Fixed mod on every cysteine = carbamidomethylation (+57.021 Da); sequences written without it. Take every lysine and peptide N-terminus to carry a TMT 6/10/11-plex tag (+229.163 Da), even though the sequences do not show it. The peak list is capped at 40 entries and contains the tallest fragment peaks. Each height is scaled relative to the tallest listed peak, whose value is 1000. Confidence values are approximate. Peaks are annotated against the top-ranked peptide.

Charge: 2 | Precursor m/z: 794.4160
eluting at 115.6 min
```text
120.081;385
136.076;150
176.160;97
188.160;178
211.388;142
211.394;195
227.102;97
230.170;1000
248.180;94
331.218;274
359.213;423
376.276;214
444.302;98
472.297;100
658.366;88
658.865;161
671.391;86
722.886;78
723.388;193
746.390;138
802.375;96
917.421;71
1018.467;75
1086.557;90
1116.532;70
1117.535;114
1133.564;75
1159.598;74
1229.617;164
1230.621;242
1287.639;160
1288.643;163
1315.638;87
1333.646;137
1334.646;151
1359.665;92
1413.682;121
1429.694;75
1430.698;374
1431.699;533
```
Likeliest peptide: no confident match
Observed mass: 1586.817 Da

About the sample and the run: Material from Mus musculus was analysed. Sample details: material: liver. The digestion used trypsin. The instrument was Q Exactive HF.